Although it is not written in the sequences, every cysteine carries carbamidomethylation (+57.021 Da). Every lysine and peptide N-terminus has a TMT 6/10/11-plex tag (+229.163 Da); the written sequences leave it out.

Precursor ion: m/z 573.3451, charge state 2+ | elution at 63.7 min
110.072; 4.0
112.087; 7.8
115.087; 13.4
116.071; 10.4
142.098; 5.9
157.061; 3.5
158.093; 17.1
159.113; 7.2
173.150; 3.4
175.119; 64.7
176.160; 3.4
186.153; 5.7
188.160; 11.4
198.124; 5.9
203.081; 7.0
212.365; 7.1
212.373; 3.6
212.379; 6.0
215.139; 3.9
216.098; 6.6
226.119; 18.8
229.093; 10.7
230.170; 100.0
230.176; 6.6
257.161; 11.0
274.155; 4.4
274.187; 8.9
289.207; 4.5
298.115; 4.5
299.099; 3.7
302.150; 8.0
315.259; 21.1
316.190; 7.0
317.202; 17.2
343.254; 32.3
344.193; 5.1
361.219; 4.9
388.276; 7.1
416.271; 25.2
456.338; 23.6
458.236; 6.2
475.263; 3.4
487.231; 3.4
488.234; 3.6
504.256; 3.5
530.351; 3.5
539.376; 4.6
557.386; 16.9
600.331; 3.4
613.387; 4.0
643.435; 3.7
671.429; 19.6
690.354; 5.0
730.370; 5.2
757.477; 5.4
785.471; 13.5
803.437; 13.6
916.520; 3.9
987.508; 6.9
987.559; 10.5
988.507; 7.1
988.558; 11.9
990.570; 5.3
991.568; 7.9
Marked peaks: 175.119: y1, 274.187: y2, 361.219: y3, 475.263: y4, 690.354: y6, 803.437: y7, 343.254: b1, 456.338: b2, 557.386: b3, 671.429: b4, 785.471: b5, 158.093: y1-NH3, 257.161: y2-NH3, 344.193: y3-NH3, 458.236: y4-NH3, 539.376: b3-H2O, 315.259: a1, 643.435: a4, 757.477: a5, 112.087: immonium R-NH3, 230.170: tag ion
Match: ILTNNSVR
Estimated confidence: 0.99
Molecular formula: C46[13C]4H89N14[15N]O15
Calculated mass: 1144.6767 Da
Bond coverage: 7 of 7
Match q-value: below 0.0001
Protein's organism: Drosophila melanogaster
Observed mass: 1144.676 Da

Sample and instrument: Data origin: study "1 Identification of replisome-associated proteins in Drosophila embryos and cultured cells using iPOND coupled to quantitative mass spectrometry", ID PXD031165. Sample from Drosophila melanogaster. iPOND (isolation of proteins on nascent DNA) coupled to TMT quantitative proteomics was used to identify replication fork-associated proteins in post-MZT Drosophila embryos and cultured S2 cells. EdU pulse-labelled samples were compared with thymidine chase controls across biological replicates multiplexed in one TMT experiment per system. Sample details: material: whole embryos; time: 3-5 h after egg laying (post-MZT); extract: iPOND streptavidin pull-down of EdU-labelled nascent chromatin; multiplexed conditions: EdU pulse and thymidine chase replicates. The enzyme used for digestion was trypsin. Method used for fragmentation: HCD.